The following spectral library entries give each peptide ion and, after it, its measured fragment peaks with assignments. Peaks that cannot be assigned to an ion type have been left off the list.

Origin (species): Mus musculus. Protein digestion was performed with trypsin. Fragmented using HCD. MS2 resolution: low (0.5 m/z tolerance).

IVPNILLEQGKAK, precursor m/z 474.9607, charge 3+
129.13 : 168 <y1-H2O+>,
185.18 : 999 <a2+>,
200.17 : 131 <y2-H2O+>,
218.21 : 143 <y2+>,
403.27 : 182 <y4+>,
404.45 : 289 <y11+++>,
438.26 : 217 <b8-H2O++ or b8-NH3++>,
514.37 : 108 <y5-NH3+>,
531.30 : 165 <y5+>,
557.56 : 130 <y10++>,
605.81 : 400 <y11++>,
660.34 : 244 <y6+>,
661.35 : 120 <y6+ isotope>,
773.47 : 354 <y7+>,
774.49 : 215 <y7+ isotope>,
869.54 : 30 <y8-NH3+>,
886.52 : 349 <y8+>,
999.73 : 217 <y9+>,
1000.59 : 136 <y9+ isotope>,
1096.69 : 28 <y10-NH3+>,
1113.72 : 147 <y10+>,
1114.69 : 98 <y10+ isotope>
Confidence in the match: 0.99

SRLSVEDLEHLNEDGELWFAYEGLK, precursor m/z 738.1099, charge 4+
130.08 : 54 <y1-NH3+>,
147.10 : 58 <y1+>,
159.00 : 380 <immonium W>,
300.16 : 32 <y3-NH3+>,
317.15 : 77 <y3+>,
446.27 : 47 <y4+>,
507.36 : 29 <y8++>,
609.34 : 115 <y5+>,
680.32 : 222 <y6+>,
697.42 : 55 <b12++>,
708.64 : 81 <b18+++>,
761.76 : 90 <b13++>,
819.60 : 182 <b14++>,
827.39 : 415 <y7+>,
828.41 : 189 <y7+ isotope>,
847.78 : 96 <b15++>,
912.66 : 999 <b16++>,
969.18 : 600 <b17++>,
1013.48 : 146 <y8+>,
1014.46 : 117 <y8+ isotope>,
1029.53 : 76 <b9+>,
1062.20 : 71 <b18++>,
1166.60 : 25 <b10+>,
1167.59 : 18 <b10+ isotope>,
1279.56 : 36 <b11+>
Confidence in the match: 0.98